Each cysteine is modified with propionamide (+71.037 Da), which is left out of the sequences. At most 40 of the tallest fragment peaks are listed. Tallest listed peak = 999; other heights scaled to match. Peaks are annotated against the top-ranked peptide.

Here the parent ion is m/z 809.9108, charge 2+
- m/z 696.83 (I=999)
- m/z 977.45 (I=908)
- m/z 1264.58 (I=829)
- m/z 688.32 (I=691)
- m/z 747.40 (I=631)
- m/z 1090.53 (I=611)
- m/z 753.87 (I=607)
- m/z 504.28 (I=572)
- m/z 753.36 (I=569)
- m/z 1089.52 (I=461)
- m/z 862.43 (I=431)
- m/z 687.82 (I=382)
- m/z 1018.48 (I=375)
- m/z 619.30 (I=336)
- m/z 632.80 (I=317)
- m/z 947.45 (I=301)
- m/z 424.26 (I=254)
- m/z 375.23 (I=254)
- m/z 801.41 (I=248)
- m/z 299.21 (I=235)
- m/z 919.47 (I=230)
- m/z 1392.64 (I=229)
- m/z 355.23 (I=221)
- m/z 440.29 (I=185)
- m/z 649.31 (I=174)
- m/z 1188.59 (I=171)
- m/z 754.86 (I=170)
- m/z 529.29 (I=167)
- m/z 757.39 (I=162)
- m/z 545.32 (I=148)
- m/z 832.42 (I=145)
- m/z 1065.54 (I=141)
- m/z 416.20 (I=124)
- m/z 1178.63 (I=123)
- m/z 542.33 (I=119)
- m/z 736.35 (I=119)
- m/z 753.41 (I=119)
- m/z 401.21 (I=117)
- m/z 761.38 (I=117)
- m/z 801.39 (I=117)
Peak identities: 375.23 = y_3+; 504.28 = y_4+; 619.30 = y_5+; 747.40 = y_6+; 862.43 = y_7+; 977.45 = y_8+; 1090.53 = y_9+; 1264.58 = y_10+; 632.80 = y_10++; 1392.64 = y_11+; 696.83 = y_11++; 753.36 = y_12++; 355.23 = b_3+; 529.29 = b_4+; 757.39 = b_6+; 687.82 = y_11-H2O++; 688.32 = y_11-NH3++; 801.39 = precursor-NH3++; 416.20 = int LQC; 753.87 = y_12++ M+1
Best hit: ILQCLDDKDESIR, 0.99
Modifications: only the fixed ones | Elemental formula: C67H115N19O25S | Precursor error: +2.4 ppm | Explained intensity: 70% | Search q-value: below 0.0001 | Organism: Homo sapiens | Measured neutral mass: 1617.807 Da | Termini: one end was not made by the enzyme | Residues the ladder does not order: S11-R13

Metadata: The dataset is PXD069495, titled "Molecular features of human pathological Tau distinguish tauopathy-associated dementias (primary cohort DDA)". The specimen is from Homo sapiens. Experimental condition: material: cerebral cortex; clinical group: chronic traumatic encephalopathy; extract: sarkosyl-insoluble fraction. The enzyme used for digestion was trypsin. Measurements were performed with timsTOF Pro as the instrument.